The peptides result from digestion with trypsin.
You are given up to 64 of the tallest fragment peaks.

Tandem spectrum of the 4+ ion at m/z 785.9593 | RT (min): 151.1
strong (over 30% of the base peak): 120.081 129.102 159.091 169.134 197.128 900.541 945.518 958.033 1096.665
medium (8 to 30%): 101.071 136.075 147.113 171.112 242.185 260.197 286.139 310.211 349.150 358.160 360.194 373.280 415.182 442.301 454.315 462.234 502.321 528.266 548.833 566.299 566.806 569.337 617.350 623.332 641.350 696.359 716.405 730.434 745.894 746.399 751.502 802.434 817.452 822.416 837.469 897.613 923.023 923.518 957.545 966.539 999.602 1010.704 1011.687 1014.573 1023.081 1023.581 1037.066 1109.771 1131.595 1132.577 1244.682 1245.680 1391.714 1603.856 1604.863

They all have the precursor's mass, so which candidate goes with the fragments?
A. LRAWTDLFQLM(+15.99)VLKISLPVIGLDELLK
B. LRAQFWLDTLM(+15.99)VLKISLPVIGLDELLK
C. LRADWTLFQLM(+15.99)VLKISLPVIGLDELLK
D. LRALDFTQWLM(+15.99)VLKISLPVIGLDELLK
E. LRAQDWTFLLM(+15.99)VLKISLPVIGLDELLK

D; LRALDFTQWLM(+15.99)VLKISLPVIGLDELLK. Matched fragment ions of the b and y series: 22 for A, 22 for B, 22 for C, 27 for D and 22 for E.

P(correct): 99%
Peaks accounted for: 900.541: y8, 1096.665: y10, 169.134: internal-PV-CO, 129.102: y1-H2O, 197.128: internal-PV, 120.081: immonium F, 958.033: b16-NH3²⁺, 159.091: immonium W, 945.518: b8, 957.545: b16-H2O²⁺, 548.833: y10²⁺, 569.337: b5, 147.113: y1, 1131.595: b9, 966.539: b16²⁺, 260.197: y2, 696.359: b11²⁺, 1604.863: b13 13C, 1245.680: b10 13C, 923.518: b24³⁺, 617.350: y5, 730.434: y6, 746.399: b12²⁺ 13C, 999.602: y9, 1603.856: b13, 1014.573: b17-NH3²⁺, 373.280: y3, 1023.581: b17²⁺ 13C, 923.023: b15²⁺, 101.071: immonium Q, 566.806: b9²⁺ 13C, 442.301: internal-LKIS, 1244.682: b10, 566.299: b9²⁺, 502.321: y4, 358.160: internal-LDE, 745.894: b12²⁺, 817.452: b7, 415.182: internal-GLDE, 242.185: y2-H2O, 171.112: internal-IG, 360.194: internal-LM(+15.99)V, 716.405: b6, 1023.081: b17²⁺, 310.211: internal-LPV, 1391.714: b11, 454.315: b4, 802.434: b13²⁺, 286.139: internal-GLD